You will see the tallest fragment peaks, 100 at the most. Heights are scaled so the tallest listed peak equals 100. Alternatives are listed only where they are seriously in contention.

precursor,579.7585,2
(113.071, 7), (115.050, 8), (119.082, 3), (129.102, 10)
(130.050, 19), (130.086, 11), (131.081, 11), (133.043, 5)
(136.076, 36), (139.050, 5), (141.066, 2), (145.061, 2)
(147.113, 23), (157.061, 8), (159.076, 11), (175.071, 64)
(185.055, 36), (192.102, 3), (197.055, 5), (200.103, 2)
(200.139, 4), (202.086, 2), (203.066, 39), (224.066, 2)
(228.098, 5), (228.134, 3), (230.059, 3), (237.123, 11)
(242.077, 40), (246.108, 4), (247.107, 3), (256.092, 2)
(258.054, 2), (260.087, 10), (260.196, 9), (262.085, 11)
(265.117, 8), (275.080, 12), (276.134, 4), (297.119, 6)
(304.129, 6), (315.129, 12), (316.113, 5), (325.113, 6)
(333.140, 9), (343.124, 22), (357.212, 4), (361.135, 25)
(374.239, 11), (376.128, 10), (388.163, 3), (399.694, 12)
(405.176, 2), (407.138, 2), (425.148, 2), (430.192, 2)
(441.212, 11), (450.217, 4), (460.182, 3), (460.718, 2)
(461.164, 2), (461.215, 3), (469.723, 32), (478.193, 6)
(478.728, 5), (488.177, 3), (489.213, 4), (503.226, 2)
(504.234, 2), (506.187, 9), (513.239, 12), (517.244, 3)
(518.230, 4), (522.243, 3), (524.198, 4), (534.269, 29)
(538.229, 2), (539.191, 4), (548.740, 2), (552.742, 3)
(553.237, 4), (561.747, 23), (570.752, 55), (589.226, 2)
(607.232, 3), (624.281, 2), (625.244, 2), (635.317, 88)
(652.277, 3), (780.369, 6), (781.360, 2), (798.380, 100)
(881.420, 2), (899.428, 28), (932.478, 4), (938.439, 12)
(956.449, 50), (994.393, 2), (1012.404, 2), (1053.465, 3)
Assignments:
- y1, 147.113
- y2, 260.196
- y3, 374.239
- y4, 534.269
- y5, 635.317
- y6, 798.380
- y6 2+, 399.694
- y7, 899.428
- y7 2+, 450.217
- y8, 956.449
- y8 2+, 478.728
- y9 2+, 522.243
- b2, 203.066
- b3, 260.087
- b4, 361.135
- b5, 524.198
- b6, 625.244
- b9, 1012.404
- y1-H2O, 129.102
- y1-NH3, 130.086
- y3-NH3, 357.212
- y4-NH3, 517.244
- y6-H2O, 780.369
- y6-NH3, 781.360
- y7-H2O, 881.420
- y7-H2O 2+, 441.212
- y8-H2O, 938.439
- y8-H2O 2+, 469.723
- y9-H2O 2+, 513.239
- b2-H2O, 185.055
- b3-H2O, 242.077
- b4-H2O, 343.124
- b5-H2O, 506.187
- b6-H2O, 607.232
- b9-H2O, 994.393
- a2, 175.071
- a4, 333.140
- precursor-H2O 2+, 570.752
- internal GT-CO, 131.081
- internal GT-H2O, 141.066
- internal SG, 145.061
- internal GT, 159.076
- internal NI-CO, 200.139
- internal SGT-H2O, 228.098
- internal NI, 228.134
- internal TY-CO, 237.123
- internal SGT, 246.108
- internal TY-H2O, 247.107
- internal TC[+57.0215], 262.085
- internal TY, 265.117
- internal C[+57.0215]N, 275.080
- internal TC[+57.0215]N, 376.128
- internal C[+57.0215]NI, 388.163
- internal YTC[+57.0215]-H2O, 407.138
- internal YTC[+57.0215], 425.148
- internal TC[+57.0215]NI, 489.213
- internal YTC[+57.0215]N, 539.191
- C(cam) immonium, 133.043
- Y immonium, 136.076
Peptide: DSGTYTC[+57.0215]NIK (99%)
Modifications: carbamidomethylation on C7; Molecular formula: C47H75N13O19S; Calculated mass: 1157.5023 Da; Mass error: +0.1 ppm; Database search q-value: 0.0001; Species: Brugia malayi; Measured neutral mass: 1157.502 Da

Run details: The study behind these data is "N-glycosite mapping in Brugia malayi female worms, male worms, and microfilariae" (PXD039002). Organism: Brugia malayi. Conditions of this sample: material: whole worms; time: adult male; treatment: PNGase F deglycosylation in 18O water; extract: total tryptic peptides (no enrichment). Peptides were generated by digestion with trypsin. MS used: Q Exactive.